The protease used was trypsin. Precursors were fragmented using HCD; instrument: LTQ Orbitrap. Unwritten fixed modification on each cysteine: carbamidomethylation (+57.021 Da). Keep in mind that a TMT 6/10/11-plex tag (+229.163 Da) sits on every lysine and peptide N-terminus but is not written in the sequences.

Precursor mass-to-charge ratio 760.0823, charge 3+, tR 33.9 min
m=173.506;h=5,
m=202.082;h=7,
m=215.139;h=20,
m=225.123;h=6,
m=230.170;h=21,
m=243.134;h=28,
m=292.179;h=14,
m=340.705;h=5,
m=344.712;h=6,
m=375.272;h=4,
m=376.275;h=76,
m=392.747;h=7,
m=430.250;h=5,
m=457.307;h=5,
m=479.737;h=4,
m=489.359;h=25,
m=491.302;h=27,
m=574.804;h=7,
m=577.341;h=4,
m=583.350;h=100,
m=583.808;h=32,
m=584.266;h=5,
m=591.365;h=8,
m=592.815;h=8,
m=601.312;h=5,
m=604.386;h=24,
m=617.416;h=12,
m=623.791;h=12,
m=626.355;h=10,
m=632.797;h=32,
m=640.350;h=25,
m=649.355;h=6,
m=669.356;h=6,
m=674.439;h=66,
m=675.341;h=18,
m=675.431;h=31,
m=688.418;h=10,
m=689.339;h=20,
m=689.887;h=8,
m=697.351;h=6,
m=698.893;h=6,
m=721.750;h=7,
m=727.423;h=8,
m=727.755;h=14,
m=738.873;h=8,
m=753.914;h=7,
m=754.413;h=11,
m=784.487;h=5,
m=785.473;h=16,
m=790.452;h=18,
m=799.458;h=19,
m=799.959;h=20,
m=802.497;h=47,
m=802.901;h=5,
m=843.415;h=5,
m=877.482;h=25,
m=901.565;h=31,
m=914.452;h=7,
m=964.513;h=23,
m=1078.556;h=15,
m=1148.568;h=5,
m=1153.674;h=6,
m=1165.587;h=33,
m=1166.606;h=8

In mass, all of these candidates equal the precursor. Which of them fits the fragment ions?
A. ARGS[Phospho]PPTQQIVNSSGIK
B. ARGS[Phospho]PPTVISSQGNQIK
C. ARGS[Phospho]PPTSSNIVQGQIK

The peptide is ARGS[Phospho]PPTSSNIVQGQIK (C).

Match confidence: 99%
Marked peaks: y1 at 376.275; y2 at 489.359; y3 at 617.416; y4 at 674.439; y5 at 802.497; y6 at 901.565; y13(2+) at 799.458; b2 at 457.307; b10(2+) at 632.797; b11(2+) at 689.339; b12(2+) at 738.873; b13(2+) at 802.901; y5-17 at 785.473; y13-18(2+) at 790.452; b4-98 at 583.350; b4-98(2+) at 292.179; b5-98(2+) at 340.705; b7-18(2+) at 479.737; b10-98 at 1166.606; b10-98(2+) at 583.808; b10-18(2+) at 623.791; b11-98(2+) at 640.350; b12-98(2+) at 689.887; b13-98(2+) at 753.914; parent-98(3+) at 727.423; parent-17(3+) at 754.413; int. SN at 202.082; int. PPTSSN at 584.266; cleaved tag at 230.170; parent-98(3+) M+1 at 727.755; y13(2+) M+1 at 799.959